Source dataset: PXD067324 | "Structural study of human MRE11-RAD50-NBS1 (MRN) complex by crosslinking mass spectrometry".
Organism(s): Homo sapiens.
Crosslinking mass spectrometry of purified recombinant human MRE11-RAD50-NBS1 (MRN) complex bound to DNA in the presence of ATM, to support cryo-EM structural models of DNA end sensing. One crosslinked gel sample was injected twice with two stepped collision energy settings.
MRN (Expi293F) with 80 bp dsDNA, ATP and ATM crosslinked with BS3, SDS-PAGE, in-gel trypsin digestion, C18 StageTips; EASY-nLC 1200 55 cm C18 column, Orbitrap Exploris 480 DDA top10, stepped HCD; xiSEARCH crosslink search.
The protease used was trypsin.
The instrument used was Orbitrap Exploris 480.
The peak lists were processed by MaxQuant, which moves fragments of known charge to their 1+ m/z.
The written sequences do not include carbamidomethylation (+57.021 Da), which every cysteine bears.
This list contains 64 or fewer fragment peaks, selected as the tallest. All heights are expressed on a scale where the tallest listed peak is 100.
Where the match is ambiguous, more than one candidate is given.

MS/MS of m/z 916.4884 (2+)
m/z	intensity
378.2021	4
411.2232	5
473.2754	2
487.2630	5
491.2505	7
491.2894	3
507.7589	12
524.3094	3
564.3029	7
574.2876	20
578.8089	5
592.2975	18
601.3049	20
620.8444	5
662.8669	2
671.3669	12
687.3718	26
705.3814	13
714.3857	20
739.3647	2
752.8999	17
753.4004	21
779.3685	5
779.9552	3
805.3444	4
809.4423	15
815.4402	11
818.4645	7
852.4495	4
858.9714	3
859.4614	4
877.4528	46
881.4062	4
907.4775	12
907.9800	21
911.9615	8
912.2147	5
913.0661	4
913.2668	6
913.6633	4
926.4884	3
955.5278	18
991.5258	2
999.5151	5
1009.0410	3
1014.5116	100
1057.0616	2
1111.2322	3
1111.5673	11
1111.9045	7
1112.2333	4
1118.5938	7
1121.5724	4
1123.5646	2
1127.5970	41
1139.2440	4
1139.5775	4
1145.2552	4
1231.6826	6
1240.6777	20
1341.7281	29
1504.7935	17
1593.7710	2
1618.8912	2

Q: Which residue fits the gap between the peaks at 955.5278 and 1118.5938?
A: For a gap of 163.0660, the match is tyrosine (Y), with residue mass 163.0633.

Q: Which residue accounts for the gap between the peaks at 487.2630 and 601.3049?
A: Measured gap 114.0419 versus residue mass 114.0429: a match to asparagine (N).

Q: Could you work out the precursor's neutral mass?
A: With 1.00728 as the proton mass, (m/z − 1.00728) × 2 = 1830.962 Da.

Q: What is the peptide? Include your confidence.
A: DVIYTLIHYINQRPS
Est. probability: 99%

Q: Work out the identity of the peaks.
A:
ion	m/z
y8	1014.5116
y7	877.4528
y9	1127.5970
y11	1341.7281
b6-H2O	687.3718
y12²⁺ 13C	753.4004
prec-NH3²⁺	907.9800
y6	714.3857
b5-H2O	574.2876
y5	601.3049
y10	1240.6777
b8	955.5278
b5	592.2975
y12	1504.7935
y12²⁺	752.8999
y13²⁺	809.4423
b6	705.3814
y11²⁺	671.3669
prec-H2O²⁺	907.4775
y8²⁺	507.7589
b13²⁺	815.4402
b4	491.2505
b9	1118.5938
b7	818.4645
y9²⁺	564.3029
b10	1231.6826
y4	487.2630
y10²⁺	620.8444
internal IYT	378.2021
y14²⁺	858.9714
internal IYTL	491.2894

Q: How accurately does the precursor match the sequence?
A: From the calculated m/z, 916.4887, an error of -0.3 ppm follows.

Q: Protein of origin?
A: Serine-protein kinase ATM (ATM, Q13315), residues 1467 to 1481.

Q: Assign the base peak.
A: m/z 1014.5116: y8, the last 8 residues (HYINQRPS), charge 1+.

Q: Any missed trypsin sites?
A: None were missed.